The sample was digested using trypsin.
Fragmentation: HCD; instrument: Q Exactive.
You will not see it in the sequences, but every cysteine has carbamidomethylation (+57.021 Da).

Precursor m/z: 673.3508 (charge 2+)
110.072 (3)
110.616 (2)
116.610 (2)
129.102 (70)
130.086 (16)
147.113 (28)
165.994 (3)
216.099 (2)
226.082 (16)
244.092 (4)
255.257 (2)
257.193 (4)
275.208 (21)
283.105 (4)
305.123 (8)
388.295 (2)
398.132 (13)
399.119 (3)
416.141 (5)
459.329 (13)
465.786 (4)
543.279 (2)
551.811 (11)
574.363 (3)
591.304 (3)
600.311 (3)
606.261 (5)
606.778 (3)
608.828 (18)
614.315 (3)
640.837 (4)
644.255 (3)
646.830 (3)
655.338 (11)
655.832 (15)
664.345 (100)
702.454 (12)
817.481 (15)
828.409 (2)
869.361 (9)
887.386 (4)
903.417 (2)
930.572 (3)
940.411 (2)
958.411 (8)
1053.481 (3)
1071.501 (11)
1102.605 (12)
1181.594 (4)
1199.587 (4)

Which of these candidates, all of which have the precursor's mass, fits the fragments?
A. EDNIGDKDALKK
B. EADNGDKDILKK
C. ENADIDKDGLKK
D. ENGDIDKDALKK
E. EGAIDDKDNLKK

Option D, ENGDIDKDALKK. Series b and y, matched ions: 14 for A, 8 for B, 11 for C, 20 for D and 8 for E.

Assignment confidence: secure
Ion assignments: [(147.113, "y1 +K"), (275.208, "y2 +K"), (388.295, "y3 +L"), (459.329, "y4 +A"), (574.363, "y5 +D"), (702.454, "y6 +K"), (817.481, "y7 +D"), (930.572, "y8 +I"), (465.786, "y8(2+)"), (1102.605, "y10 +GD"), (551.811, "y10(2+)"), (608.828, "y11(2+) +N"), (244.092, "b2 +EN"), (416.141, "b4 +GD"), (644.255, "b6 +ID"), (887.386, "b8 +KD"), (958.411, "b9 +A"), (1071.501, "b10 +L"), (1199.587, "b11 +K"), (600.311, "b11(2+)"), (129.102, "y1-H2O"), (130.086, "y1-NH3"), (226.082, "b2-H2O"), (283.105, "b3-H2O"), (398.132, "b4-H2O"), (399.119, "b4-NH3"), (869.361, "b8-H2O"), (940.411, "b9-H2O"), (1053.481, "b10-H2O"), (1181.594, "b11-H2O"), (591.304, "b11-H2O(2+)"), (216.099, "a2"), (664.345, "prec-H2O(2+)")]